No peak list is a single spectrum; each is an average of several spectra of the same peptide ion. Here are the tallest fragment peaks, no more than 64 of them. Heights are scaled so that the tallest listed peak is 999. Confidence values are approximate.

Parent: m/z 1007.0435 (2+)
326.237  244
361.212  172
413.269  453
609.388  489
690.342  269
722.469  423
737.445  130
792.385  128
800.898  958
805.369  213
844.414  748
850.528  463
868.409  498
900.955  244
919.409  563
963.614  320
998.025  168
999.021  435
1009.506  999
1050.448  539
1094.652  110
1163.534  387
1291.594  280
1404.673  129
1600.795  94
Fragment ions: y3 +SVR (361.212), y6 +SNQ (690.342), y7 +D (805.369), y8 +N (919.409), y9 +M (1050.448), y10 +L (1163.534), y11 +Q (1291.594), y12 +L (1404.673), y14 +PV (1600.795), y14++ (800.898), y15++ +S (844.414), y16++ +L (900.955), b3 +VLL (326.237), b4 +S (413.269), b6 +PV (609.388), b7 +L (722.469), b8 +Q (850.528), b9 +L (963.614), b10 +M (1094.652), y14-NH3++ (792.385), p-H2O++ (998.025)
Putative peptide: VLLSPVLQLMNDSNQSVR 99%
Mods: none; Explained intensity: 78%; Residues whose order the peaks leave open: V1-L2, P5-V6, S13-Q15, S16-R18

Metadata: Sample source (organism): Zea mays. MS2 fragmentation method: CID.